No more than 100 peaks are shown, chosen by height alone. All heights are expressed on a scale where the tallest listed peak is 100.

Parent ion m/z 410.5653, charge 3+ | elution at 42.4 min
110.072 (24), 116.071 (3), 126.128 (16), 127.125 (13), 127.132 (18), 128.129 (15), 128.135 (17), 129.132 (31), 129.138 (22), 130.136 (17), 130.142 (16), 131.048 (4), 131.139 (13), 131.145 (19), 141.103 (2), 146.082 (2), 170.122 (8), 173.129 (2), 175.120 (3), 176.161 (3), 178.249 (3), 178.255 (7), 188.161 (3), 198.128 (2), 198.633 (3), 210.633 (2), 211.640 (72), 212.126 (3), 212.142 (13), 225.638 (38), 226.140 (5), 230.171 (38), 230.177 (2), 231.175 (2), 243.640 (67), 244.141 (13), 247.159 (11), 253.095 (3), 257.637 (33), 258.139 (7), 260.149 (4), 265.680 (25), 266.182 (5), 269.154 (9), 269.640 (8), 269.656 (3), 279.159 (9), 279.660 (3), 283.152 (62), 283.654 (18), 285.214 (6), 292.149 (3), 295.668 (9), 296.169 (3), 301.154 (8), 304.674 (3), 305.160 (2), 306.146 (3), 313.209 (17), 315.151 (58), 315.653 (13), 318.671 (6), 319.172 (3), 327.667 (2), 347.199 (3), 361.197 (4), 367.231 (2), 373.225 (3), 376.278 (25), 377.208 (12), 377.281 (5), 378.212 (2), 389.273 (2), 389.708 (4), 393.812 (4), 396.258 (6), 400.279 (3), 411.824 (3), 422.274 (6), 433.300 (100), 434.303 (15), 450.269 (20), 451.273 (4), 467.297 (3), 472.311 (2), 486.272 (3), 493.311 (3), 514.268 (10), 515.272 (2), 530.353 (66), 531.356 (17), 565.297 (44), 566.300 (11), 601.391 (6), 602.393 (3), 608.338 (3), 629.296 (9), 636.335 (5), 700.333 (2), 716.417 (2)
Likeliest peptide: [TMT6plex]-M[Oxidation]HDAPGK[TMT6plex]
P(correct): 99%
Could also be: n/a
Calculated monoisotopic mass: 1228.6640 Da | Precursor mass error: +8.2 ppm | Share of listed intensity explained: 60% | Bonds covered: 6 of 6 | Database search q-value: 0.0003 | Protein: Polysaccharide deacetylase (Dhaf_4727, B8FYX0) | Taxon: Desulfitobacterium hafniense | Measured neutral mass: 1228.674 Da | Cleavage: one end was not made by the enzyme | Order taken from the database: none
Marked peaks: 376.278 [y1] | 433.300 [y2] | 530.353 [y3] | 265.680 [y3^2] | 601.391 [y4] | 716.417 [y5] | 377.208 [b1] | 514.268 [b2] | 257.637 [b2^2] | 629.296 [b3] | 315.151 [b3^2] | 700.333 [b4] | 450.269 [b2-CH4SO] | 565.297 [b3-CH4SO] | 306.146 [b3-H2O^2] | 636.335 [b4-CH4SO] | 486.272 [a2] | 110.072 [imm H] | 230.171 [cleaved tag] | 126.128 [reporter ion] | 127.125 [reporter ion] | 127.132 [reporter ion] | 128.129 [reporter ion] | 128.135 [reporter ion] | 129.132 [reporter ion] | 129.138 [reporter ion] | 130.136 [reporter ion] | 130.142 [reporter ion] | 131.139 [reporter ion] | 131.145 [reporter ion] | 231.175 [cleaved tag+i] | 258.139 [b2^2+i] | 266.182 [y3^2+i] | 315.653 [b3^2+i] | 377.281 [y1+i] | 378.212 [b1+i] | 434.303 [y2+i] | 451.273 [b2-CH4SO+i] | 515.272 [b2+i] | 531.356 [y3+i] | 566.300 [b3-CH4SO+i] | 602.393 [y4+i]

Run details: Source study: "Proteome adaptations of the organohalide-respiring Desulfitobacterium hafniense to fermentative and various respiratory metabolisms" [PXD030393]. Taxonomy: Desulfitobacterium hafniense DCB-2. Sample conditions: strain: DCB-2; material: cells; extract: OFF-Gel peptide fraction; fraction: 09. Digestion: trypsin. The peptide ions were fragmented by HCD; the mass spectrometer was Orbitrap Fusion Lumos.